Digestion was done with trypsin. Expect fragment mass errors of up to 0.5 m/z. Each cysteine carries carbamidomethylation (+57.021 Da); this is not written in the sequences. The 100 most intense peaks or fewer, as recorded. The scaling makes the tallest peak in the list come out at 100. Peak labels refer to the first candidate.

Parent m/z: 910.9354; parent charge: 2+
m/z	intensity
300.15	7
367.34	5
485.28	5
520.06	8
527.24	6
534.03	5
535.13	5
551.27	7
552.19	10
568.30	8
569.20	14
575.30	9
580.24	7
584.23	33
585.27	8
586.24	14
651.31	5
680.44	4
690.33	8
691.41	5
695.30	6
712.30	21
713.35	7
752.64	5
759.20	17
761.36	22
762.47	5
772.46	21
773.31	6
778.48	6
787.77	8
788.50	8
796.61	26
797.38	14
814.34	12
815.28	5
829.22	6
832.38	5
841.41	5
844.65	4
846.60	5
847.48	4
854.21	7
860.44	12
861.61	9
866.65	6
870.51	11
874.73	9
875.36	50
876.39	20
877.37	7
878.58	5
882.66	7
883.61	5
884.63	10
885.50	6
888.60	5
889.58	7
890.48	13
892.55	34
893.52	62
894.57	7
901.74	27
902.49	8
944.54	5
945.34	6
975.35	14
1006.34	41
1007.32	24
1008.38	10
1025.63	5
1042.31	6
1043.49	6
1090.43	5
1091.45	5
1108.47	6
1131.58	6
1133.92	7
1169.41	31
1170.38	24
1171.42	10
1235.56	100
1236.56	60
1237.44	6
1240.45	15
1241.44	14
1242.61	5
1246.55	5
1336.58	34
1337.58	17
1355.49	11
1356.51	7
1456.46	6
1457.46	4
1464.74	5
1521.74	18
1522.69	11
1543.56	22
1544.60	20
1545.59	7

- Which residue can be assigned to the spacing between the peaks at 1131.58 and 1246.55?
  A residue mass of 115.03, that of aspartate (D), matches the observed gap of 114.97.

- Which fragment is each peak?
  575.30 is y5, 690.33 is y6, 761.36 is y7, 860.44 is y8, 975.35 is y9, 1235.56 is y11, 1336.58 is y12, 1464.74 is y13, 1521.74 is y14, 300.15 is b3, 485.28 is b5, 586.24 is b6, 1131.58 is b11, 1246.55 is b12, 568.30 is b6-H2O, 569.20 is b6-NH3, 829.22 is b8-NH3, 1042.31 is b10-H2O, 1043.49 is b10-NH3, 1543.56 is b15-H2O, 901.74 is precursor-H2O²⁺, 762.47 is y7 13C, 861.61 is y8 13C, 1236.56 is y11 13C, 1337.58 is y12 13C, 1522.69 is y14 13C

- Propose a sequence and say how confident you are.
  NNAGQTPYDVADSEVLK
Confidence: secure

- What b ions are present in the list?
  b3, b5, b6, b11 and b12.

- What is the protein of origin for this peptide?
  Protein phosphatase 1 regulatory subunit 12B (CGI_10013111, K1P3Q3), residues 266 to 282; it is shared, with other genes numbering 2.

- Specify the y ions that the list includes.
  y5, y6, y7, y8, y9, y11, y12, y13 and y14.